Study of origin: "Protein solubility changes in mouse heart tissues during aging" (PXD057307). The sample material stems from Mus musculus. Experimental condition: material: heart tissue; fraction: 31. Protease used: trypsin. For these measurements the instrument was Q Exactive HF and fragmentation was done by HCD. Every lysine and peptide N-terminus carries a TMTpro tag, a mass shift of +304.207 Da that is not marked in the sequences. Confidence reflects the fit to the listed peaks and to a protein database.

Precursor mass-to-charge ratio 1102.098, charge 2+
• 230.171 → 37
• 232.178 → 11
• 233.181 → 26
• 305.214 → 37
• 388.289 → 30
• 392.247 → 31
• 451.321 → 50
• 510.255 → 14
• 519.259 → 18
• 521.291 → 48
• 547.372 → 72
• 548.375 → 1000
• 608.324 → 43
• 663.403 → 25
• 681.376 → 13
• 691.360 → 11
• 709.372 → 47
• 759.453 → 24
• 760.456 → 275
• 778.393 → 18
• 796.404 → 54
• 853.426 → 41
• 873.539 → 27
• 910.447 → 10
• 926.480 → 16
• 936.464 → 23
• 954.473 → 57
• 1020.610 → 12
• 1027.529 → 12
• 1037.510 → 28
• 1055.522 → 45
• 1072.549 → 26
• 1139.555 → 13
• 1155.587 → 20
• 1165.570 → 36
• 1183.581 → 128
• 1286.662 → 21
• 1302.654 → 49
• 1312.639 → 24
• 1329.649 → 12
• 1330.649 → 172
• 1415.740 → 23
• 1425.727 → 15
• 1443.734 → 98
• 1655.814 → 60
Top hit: SESTSGTTQFIPDPK
Estimated confidence: confident
Runners-up: none found
Calculated monoisotopic mass: 2202.1665 Da
Explained intensity: 89%
Bond coverage: 14 of 14
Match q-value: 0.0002
Source protein: MICOS complex subunit Mic27 (Apool, Q78IK4)
Location: 232-246
Precursor neutral mass: 2202.181 Da
Stretches of unproven order: none
Annotated peaks:
• 230.171 → 37 = ?
• 232.178 → 11 = ?
• 233.181 → 26 = ?
• 305.214 → 37 = cleaved tag
• 388.289 → 30 = ?
• 392.247 → 31 = b1
• 451.321 → 50 = y1
• 510.255 → 14 = ?
• 519.259 → 18 = ?
• 521.291 → 48 = b2
• 547.372 → 72 = ?
• 548.375 → 1000 = y2
• 608.324 → 43 = b3
• 663.403 → 25 = y3
• 681.376 → 13 = a4
• 691.360 → 11 = b4-18
• 709.372 → 47 = b4
• 759.453 → 24 = ?
• 760.456 → 275 = y4
• 778.393 → 18 = b5-18
• 796.404 → 54 = b5
• 853.426 → 41 = b6
• 873.539 → 27 = y5
• 910.447 → 10 = ?
• 926.480 → 16 = a7
• 936.464 → 23 = b7-18
• 954.473 → 57 = b7
• 1020.610 → 12 = y6
• 1027.529 → 12 = a8
• 1037.510 → 28 = b8-18
• 1055.522 → 45 = b8
• 1072.549 → 26 = ?
• 1139.555 → 13 = ?
• 1155.587 → 20 = a9
• 1165.570 → 36 = b9-18
• 1183.581 → 128 = b9
• 1286.662 → 21 = ?
• 1302.654 → 49 = a10
• 1312.639 → 24 = b10-18
• 1329.649 → 12 = ?
• 1330.649 → 172 = b10
• 1415.740 → 23 = a11
• 1425.727 → 15 = b11-18
• 1443.734 → 98 = b11
• 1655.814 → 60 = b13